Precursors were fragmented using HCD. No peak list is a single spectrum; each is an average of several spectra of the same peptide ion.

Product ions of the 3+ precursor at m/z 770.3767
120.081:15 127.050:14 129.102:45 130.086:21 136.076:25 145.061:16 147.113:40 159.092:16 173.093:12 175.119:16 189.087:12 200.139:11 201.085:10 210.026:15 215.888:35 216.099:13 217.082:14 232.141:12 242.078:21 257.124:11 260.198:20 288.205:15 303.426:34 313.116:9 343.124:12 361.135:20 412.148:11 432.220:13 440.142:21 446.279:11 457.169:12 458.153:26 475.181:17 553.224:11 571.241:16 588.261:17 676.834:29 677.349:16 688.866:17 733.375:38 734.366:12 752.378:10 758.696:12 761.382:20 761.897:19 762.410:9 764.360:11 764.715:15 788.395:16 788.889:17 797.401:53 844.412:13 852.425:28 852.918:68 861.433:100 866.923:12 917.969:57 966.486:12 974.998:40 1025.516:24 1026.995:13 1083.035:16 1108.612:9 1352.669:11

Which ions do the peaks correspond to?
147.113 = y1 +K, 260.198 = y2 +I, 446.279 = y3 +W, 1352.669 = y10, 676.834 = y10²⁺, 733.375 = y11²⁺ +L, 797.401 = y12²⁺ +Q, 861.433 = y13²⁺ +Q, 917.969 = y14²⁺ +I, 974.998 = y15²⁺ +N, 1025.516 = y16²⁺ +T, 1083.035 = y17²⁺ +D, 145.061 = b2 +GS, 361.135 = b4 +DT, 475.181 = b5 +N, 588.261 = b6 +I, 129.102 = y1-H2O, 130.086 = y1-NH3, 788.395 = y12-H2O²⁺, 788.889 = y12-NH3²⁺, 852.425 = y13-H2O²⁺, 852.918 = y13-NH3²⁺, 966.486 = y15-NH3²⁺, 127.050 = b2-H2O, 242.078 = b3-H2O, 343.124 = b4-H2O, 457.169 = b5-H2O, 458.153 = b5-NH3, 571.241 = b6-NH3, 764.360 = precursor-H2O³⁺, 764.715 = precursor-NH3³⁺, 189.087 = DT-CO internal, 216.099 = TN internal, 217.082 = DT internal, 257.124 = QQ internal, 136.076 = imm(Y), 159.092 = imm(W)

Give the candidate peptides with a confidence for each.
GSDTNIQQLNEQERYSWIK
How sure: 99%

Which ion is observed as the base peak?
At m/z 861.433: y13²⁺, corresponding to the last 13 residues (QQLNEQERYSWIK), charge 2+.

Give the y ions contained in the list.
y1, y2, y3, y10, y11, y12, y13, y14, y15, y16 and y17.

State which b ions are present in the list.
b2, b4, b5 and b6.

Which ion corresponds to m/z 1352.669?
m/z 1352.669 is identified as y10, representing the last 10 residues (NEQERYSWIK), charge 1+.